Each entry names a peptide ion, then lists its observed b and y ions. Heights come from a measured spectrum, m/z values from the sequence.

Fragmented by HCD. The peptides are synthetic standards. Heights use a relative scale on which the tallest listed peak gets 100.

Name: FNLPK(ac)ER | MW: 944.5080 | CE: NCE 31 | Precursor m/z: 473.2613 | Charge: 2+
m/z (Th)          RelativeIntensity Annotation
=====================================================
175.119           5                 y1+
262.119           55                b2+
286.164           17                y4++
304.162           2                 y2+
342.706           4                 y5++
375.203           3                 b3+
474.267           10                y3+
571.320           100               y4+
684.404           29                y5+
798.447           10                y6+
END

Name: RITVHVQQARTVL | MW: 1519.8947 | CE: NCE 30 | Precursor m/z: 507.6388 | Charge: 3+
m/z (Th)          RelativeIntensity Annotation
=====================================================
132.102           10                y1+
231.170           2                 y2+
304.187           100               b5++
353.722           23                b6++
371.240           2                 b3+
408.240           4                 y7++
417.751           26                b7++
457.775           5                 y8++
470.309           44                b4+
481.780           10                b8++
488.319           4                 y4+
517.299           3                 b9++
526.304           8                 y9++
559.356           15                y5+
595.349           2                 b10++
607.367           52                b5+
645.873           6                 b11++
682.904           2                 y12++
687.415           35                y6+
695.407           8                 b12++
706.436           9                 b6+
815.473           48                y7+
834.494           1                 b7+
914.542           16                y8+
END

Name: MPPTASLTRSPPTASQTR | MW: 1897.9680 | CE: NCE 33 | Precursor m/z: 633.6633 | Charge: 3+
m/z (Th)          RelativeIntensity Annotation
=====================================================
175.119           10                y1+
229.101           4                 b2+
326.153           2                 b3+
429.227           2                 y8++
491.257           2                 y4+
562.294           2                 y5+
663.342           2                 y6+
701.376           7                 y13++
736.894           13                y14++
748.382           2                 b15++
760.395           3                 y7+
787.418           18                y15++
835.945           100               y16++
857.448           9                 y8+
884.471           17                y17++
944.480           4                 y9+
END

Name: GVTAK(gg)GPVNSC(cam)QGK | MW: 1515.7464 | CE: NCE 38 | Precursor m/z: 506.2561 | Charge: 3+
m/z (Th)          RelativeIntensity Annotation
=====================================================
147.113           25                y1+
157.097           41                b2+
204.134           26                y2+
258.145           20                b3+
332.193           17                y3+
445.213           8                 y8++
492.223           31                y4+
579.255           44                y5+
594.793           9                 y10++
693.298           83                y6+
792.367           20                y7+
889.420           52                y8+
946.441           100               y9+
END

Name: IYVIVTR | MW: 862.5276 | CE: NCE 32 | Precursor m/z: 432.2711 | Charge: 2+
m/z (Th)          RelativeIntensity Annotation
=====================================================
175.119           12                y1+
276.167           4                 y2+
277.155           23                b2+
375.235           18                y3+
376.223           5                 b3+
488.319           46                y4+
587.388           100               y5+
750.451           38                y6+
END

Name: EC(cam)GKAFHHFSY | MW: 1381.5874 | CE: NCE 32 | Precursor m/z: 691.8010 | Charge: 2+
m/z (Th)          RelativeIntensity Annotation
=====================================================
182.081           37                y1+
269.113           70                y2+
290.081           51                b2+
347.102           7                 b3+
347.155           3                 b6++
416.182           19                y3+
484.214           33                b8++
518.754           4                 y8++
546.234           19                b5+
547.264           17                y9++
553.241           100               y4+
557.748           23                b9++
601.264           27                b10++
627.280           17                y10++
690.299           43                y5+
693.302           17                b6+
830.361           94                b7+
837.368           23                y6+
908.405           47                y7+
967.420           26                b8+
1036.500          13                y8+
1093.521          43                y9+
1114.489          4                 b9+
END